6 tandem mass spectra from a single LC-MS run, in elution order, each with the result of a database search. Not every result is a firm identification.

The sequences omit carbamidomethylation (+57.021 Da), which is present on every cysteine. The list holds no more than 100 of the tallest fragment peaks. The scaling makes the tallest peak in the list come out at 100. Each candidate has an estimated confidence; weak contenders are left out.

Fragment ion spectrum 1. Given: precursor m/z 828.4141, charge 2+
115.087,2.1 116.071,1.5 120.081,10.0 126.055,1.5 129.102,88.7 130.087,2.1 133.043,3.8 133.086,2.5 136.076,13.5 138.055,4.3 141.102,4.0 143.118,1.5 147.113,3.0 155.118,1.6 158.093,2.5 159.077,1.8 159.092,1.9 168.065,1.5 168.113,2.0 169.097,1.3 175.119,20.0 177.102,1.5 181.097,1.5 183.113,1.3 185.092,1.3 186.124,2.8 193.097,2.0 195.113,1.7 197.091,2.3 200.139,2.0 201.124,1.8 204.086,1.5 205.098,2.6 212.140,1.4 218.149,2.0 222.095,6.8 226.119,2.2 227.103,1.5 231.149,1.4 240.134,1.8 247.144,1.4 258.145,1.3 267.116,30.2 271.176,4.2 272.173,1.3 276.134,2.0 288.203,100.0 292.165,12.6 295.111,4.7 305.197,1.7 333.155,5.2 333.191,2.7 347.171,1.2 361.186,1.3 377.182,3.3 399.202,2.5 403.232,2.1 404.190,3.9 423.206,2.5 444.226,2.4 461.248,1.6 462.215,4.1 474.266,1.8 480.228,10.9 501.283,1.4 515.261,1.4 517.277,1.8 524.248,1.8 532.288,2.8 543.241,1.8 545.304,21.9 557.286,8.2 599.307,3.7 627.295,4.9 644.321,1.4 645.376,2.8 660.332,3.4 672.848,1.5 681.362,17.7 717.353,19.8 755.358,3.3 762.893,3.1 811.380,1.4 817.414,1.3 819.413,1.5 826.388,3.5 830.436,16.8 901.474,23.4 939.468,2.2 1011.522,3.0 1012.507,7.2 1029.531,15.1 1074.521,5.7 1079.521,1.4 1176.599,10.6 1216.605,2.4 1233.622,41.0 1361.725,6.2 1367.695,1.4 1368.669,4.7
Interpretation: MYKGFQALGDAADIR (0.99)
Peak labels: imm(F) (120.081), imm(Y) (136.076), y1-NH3 (158.093), y1 (175.119), internal GF-CO (177.102), internal KG (186.124), internal GF (205.098), a2 (267.116), y2-NH3 (271.176), internal FQ (276.134), y2 (288.203), internal YK (292.165), b2 (295.111), internal GFQ (333.155), internal KGF (333.191), internal FQA (347.171), y3 (403.232), internal GFQA (404.190), b3 (423.206), internal KGFQ (461.248), b4-H2O (462.215), y4 (474.266), b4 (480.228), y5 (545.304), b5 (627.295), y6 (660.332), y13-NH3^2 (672.848), y13^2 (681.362), y7 (717.353), b6 (755.358), y14^2 (762.893), p-H2O^2 (819.413), b7 (826.388), y8 (830.436), y9 (901.474), b8 (939.468), y10-H2O (1011.522), y10-NH3 (1012.507), y10 (1029.531), y11 (1176.599), y12-NH3 (1216.605), y12 (1233.622), y13 (1361.725)

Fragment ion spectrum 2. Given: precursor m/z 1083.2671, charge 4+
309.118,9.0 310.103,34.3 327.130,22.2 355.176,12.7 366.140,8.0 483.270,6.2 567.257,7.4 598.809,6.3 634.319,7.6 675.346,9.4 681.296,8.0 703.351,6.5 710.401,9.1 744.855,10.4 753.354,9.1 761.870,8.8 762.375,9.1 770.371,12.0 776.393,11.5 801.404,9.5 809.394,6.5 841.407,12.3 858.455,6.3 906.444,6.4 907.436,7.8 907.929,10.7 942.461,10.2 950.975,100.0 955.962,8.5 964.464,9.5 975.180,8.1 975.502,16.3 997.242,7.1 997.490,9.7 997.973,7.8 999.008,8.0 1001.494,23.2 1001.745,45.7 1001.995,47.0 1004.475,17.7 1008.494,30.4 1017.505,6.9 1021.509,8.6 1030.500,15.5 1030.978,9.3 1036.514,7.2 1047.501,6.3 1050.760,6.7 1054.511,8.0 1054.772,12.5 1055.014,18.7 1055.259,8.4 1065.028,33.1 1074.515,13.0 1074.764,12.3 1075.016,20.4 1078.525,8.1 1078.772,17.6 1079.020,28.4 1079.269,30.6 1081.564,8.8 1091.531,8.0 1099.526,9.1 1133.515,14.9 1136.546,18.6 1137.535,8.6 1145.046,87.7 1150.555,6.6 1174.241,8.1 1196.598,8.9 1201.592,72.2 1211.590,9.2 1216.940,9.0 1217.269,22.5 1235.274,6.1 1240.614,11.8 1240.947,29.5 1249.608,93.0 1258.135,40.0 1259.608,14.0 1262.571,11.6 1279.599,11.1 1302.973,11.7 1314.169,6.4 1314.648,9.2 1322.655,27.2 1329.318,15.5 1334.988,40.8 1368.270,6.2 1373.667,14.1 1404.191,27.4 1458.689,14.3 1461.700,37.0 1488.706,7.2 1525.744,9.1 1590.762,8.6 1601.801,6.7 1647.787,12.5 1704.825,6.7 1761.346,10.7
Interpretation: NPDPWAKNLNEKDYELLCLDGTRKPVEEYANCHLAR picked at isotope +1 (0.70); else NPDPWAKNLN(+0.98)EKDYELLCLDGTRKPVEEYANCHLAR (0.15)
The extra dalton could be deamidation or an isotope peak.
Peak labels for the first candidate: b3-H2O (309.118), b3-NH3 (310.103), b3 (327.130), internal PWA (355.176), internal PWAK (483.270), y9^2 (567.257), y16^3 (634.319), b6 (681.296), internal PWAKNL (710.401), y6-NH3 (753.354), b13^2 (761.870), b13^2 13C (762.375), y6 (770.371), y20^3 (801.404), b7 (809.394), y7 (841.407), b15^2 (907.929), y16-NH3^2 (942.461), y16^2 (950.975), b16-NH3^2 (955.962), b16^2 (964.464), y33^4 (1001.494), y33^4 13C (1001.745), y33^4 13C2 (1001.995), y8 (1004.475), y17^2 (1008.494), y25^3 (1017.505), b9 (1036.514), y35^4 (1054.511), y18^2 (1065.028), p-H2O^4 (1078.525), p-NH3^4 (1078.772), p-NH3^4 13C (1079.020), p-NH3^4 13C2 (1079.269), y9 (1133.515), y19-NH3^2 (1136.546), y19^2 (1145.046), b10 (1150.555), y29^3 (1174.241), y20^2 (1201.592), y30^3 (1216.940), y30^3 13C (1217.269), y31^3 (1240.614), y31^3 13C (1240.947), y21-NH3^2 (1249.608), y21^2 (1258.135), y10 (1262.571), b11 (1279.599), y22^2 (1322.655), y33^3 (1334.988), y23^2 (1404.191), y12 (1458.689), y24^2 (1461.700), y25^2 (1525.744)

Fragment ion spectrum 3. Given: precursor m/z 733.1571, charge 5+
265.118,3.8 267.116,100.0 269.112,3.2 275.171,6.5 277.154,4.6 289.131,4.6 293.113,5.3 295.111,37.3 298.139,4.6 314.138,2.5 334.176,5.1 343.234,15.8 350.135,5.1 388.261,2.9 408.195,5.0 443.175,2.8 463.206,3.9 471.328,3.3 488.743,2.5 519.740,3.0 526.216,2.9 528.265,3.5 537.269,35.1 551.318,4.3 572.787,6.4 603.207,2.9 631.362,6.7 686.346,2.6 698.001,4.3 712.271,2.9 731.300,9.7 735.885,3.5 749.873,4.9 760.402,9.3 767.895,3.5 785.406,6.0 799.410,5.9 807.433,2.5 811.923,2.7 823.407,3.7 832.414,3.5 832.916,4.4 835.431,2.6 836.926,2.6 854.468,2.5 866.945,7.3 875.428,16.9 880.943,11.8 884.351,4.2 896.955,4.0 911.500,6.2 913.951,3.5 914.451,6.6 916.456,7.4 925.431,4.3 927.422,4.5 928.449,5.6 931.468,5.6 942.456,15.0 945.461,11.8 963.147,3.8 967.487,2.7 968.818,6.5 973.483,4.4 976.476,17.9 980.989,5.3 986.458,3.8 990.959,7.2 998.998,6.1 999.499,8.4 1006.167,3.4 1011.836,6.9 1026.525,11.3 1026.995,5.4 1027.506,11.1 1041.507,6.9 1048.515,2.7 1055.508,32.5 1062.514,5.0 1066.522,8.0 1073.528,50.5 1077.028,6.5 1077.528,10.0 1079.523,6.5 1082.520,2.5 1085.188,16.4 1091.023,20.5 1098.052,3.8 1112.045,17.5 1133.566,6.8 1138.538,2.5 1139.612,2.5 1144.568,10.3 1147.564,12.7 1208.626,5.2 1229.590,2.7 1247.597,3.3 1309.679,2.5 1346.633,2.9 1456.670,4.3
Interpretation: MYLGYEYVTAIRNLREGTCPEAPTDECKPVK picked at isotope +1 (0.85); else MYLGYEYVTAIRN(+0.98)LREGTCPEAPTDECKPVK (0.05)
The extra dalton could be deamidation or an isotope peak.
Peak labels for the first candidate: internal YE-CO (265.118), a2 (267.116), internal YL (277.154), internal CK (289.131), internal YE (293.113), b2 (295.111), internal PEA (298.139), internal YLG (334.176), y3 (343.234), internal GYE (350.135), b3 (408.195), internal PTDE (443.175), y4 (471.328), y8^2 (488.743), y9-H2O^2 (528.265), y9^2 (537.269), y10^2 (572.787), internal PTDEC (603.207), y5 (631.362), internal PTDECK (731.300), y6 (760.402), b14-H2O^2 (835.431), y7 (875.428), y25^3 (968.818), y8 (976.476), y26^3 (1011.836), y9 (1073.528), y28^3 (1085.188), y10 (1144.568)

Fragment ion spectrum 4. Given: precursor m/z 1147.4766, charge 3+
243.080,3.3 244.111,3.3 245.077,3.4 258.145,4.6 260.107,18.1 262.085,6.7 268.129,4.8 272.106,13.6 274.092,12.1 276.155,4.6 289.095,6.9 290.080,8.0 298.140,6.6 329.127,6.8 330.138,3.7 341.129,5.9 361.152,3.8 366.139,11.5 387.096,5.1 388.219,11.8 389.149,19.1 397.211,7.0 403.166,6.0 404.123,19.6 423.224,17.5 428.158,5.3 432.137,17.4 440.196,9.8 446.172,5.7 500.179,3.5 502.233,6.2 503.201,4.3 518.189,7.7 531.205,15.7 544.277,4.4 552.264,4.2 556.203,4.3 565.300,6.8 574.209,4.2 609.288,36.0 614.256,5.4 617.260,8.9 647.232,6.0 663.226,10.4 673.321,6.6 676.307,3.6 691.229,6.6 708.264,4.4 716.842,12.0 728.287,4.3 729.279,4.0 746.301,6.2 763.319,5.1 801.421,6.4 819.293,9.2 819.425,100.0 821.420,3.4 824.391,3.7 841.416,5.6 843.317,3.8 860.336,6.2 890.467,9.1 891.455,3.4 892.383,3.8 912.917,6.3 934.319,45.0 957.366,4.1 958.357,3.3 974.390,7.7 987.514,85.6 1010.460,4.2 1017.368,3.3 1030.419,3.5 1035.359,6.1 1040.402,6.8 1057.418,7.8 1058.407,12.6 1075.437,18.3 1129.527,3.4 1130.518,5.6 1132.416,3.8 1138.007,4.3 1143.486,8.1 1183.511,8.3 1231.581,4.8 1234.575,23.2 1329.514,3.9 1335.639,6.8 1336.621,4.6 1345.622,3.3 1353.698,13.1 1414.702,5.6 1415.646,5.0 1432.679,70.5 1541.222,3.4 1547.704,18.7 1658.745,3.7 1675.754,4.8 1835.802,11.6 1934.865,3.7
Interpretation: (+43.01)-VCELDENNTPMCVCQDPTSCPAPIGEFEK (0.99)
Peak labels: internal DE (245.077), y2-H2O (258.145), internal CV (260.107), internal CE-CO (262.085), y2 (276.155), internal CQ (289.095), internal CE (290.080), internal CPA (329.127), internal NNT (330.138), internal PIGE (397.211), internal CEL (403.166), internal CQD (404.123), y3 (423.224), internal PTSC (446.172), internal CELD (518.189), internal PIGEF (544.277), y4 (552.264), internal PAPIGE (565.300), y5 (609.288), internal PTSCPA (614.256), internal PIGEFE (673.321), y13^2 (716.842), y7-H2O (801.421), y7 (819.425), y8 (890.467), y9 (987.514), y10-H2O (1129.527), y10-NH3 (1130.518), y11 (1234.575), b11-NH3 (1329.514), y13-NH3 (1415.646), y13 (1432.679), y14 (1547.704), y15-NH3 (1658.745), y15 (1675.754), y16 (1835.802), y17 (1934.865)

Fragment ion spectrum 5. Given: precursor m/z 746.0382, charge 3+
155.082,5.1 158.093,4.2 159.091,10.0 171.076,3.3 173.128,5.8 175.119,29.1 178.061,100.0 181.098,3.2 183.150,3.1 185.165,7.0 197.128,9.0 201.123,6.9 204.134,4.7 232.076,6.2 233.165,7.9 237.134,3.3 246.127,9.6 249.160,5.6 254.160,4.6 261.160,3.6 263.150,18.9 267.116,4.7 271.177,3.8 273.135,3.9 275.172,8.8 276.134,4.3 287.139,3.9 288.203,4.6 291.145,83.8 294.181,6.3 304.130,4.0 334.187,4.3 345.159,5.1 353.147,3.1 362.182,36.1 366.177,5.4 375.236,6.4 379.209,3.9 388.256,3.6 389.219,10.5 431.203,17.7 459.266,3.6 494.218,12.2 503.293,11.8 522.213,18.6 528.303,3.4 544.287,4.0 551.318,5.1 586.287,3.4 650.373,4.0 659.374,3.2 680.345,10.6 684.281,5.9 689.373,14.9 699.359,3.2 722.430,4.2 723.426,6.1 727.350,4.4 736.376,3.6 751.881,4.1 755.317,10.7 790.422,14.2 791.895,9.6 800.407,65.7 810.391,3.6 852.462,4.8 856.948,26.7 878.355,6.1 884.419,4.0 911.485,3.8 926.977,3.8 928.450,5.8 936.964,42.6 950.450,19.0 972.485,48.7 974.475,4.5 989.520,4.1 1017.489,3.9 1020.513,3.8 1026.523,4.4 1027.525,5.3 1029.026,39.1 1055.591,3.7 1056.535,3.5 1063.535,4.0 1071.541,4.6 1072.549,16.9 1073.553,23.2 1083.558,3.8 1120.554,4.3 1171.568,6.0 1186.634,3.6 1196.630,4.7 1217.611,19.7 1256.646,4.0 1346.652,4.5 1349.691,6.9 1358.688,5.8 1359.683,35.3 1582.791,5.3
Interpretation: (+42.01)-HLACLPREPGLCTWQSLR (0.99)
Peak labels: y1-NH3 (158.093), imm(W) (159.091), y1 (175.119), y2-NH3 (271.177), y2 (288.203), internal LAC (345.159), y3 (375.236), y4 (503.293), y5 (689.373), y12^2 (751.881), y6 (790.422), y13-NH3^2 (791.895), y13^2 (800.407), y14^2 (856.948), y15-NH3^2 (928.450), y15^2 (936.964), y7 (950.450), y16^2 (972.485), y17-NH3^2 (1020.513), y17^2 (1029.026), y8 (1063.535), y9 (1120.554), y10 (1217.611), y11 (1346.652), y13-NH3 (1582.791)

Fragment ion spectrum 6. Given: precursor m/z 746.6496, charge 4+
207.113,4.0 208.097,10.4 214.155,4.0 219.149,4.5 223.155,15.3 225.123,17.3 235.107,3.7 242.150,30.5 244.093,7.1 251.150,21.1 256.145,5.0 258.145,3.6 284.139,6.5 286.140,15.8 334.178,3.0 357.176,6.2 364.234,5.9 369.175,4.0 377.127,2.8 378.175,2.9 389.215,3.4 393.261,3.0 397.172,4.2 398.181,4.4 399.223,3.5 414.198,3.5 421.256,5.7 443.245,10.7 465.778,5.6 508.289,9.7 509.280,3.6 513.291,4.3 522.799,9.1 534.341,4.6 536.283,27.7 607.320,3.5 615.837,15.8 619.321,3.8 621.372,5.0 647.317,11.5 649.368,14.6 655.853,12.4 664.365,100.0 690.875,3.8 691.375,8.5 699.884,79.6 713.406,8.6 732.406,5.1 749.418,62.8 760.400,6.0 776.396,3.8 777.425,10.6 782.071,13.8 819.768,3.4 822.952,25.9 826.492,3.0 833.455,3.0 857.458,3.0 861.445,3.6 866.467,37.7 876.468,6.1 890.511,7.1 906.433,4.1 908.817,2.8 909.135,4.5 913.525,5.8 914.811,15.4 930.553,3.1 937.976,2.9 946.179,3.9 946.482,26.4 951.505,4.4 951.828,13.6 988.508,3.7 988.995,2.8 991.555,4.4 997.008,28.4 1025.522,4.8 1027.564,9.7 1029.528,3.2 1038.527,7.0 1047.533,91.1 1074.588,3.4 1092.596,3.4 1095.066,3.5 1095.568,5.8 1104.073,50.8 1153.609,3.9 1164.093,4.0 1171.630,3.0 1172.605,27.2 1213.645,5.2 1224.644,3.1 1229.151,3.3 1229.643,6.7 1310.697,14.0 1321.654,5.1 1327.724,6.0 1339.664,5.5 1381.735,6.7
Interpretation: LQDGLLHITTCSFVAPWNSLSLAQRR (0.90)
Peak labels: internal SF-CO (207.113), a2 (214.155), internal LH-CO (223.155), b2-NH3 (225.123), internal SF (235.107), b2 (242.150), internal QD (244.093), internal LH (251.150), internal PW-CO (256.145), internal PW (284.139), internal DGL (286.140), internal SFV (334.178), b3 (357.176), internal LLH (364.234), b7^2 (389.215), b4-NH3 (397.172), internal PWN (398.181), internal DGLL (399.223), b4 (414.198), internal GLLH (421.256), y11^3 (443.245), y8^2 (465.778), y4-NH3 (513.291), y9^2 (522.799), y10-NH3^2 (607.320), y10^2 (615.837), y11-NH3^2 (655.853), y11^2 (664.365), y12-H2O^2 (690.875), y12-NH3^2 (691.375), y12^2 (699.884), y6-NH3 (713.406), y13^2 (749.418), b7-NH3 (760.400), b7 (777.425), y20^3 (782.071), y21^3 (819.768), y14^2 (822.952), y7-NH3 (826.492), y22^3 (857.458), y15^2 (866.467), y23^3 (876.468), b8 (890.511), y8-NH3 (913.525), y24^3 (914.811), y8 (930.553), y16-NH3^2 (937.976), y16^2 (946.482), b9 (991.555), y17^2 (997.008), y9-NH3 (1027.564), y18-H2O^2 (1038.527), y18^2 (1047.533), b10-H2O (1074.588), b10 (1092.596), y19-H2O^2 (1095.066), y19-NH3^2 (1095.568), y19^2 (1104.073), y20-NH3^2 (1164.093), y20^2 (1172.605), y10-NH3 (1213.645), y21^2 (1229.151), y21^2 13C (1229.643), y11-NH3 (1310.697), b12-H2O (1321.654), y11 (1327.724), b12 (1339.664), y12-NH3 (1381.735)

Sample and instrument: The sample was obtained from Homo sapiens. Conditioned medium fractionated with 30 kDa and 3 kDa spin filters; cell lysate short SDS-PAGE and in-gel digestion; nanoUPLC C18 reversed phase coupled to a Q Exactive Plus, positive mode, top-12 HCD, label-free. Recorded for this sample: strain: primary adipose-derived stem cells; medium: StemPro E8 serum- and albumin-free medium; time: 24 h preconditioning; method: nanoUPLC C18 reversed phase, Q Exactive Plus, positive mode, label-free. Digest: trypsin. How were the ions fragmented? By HCD.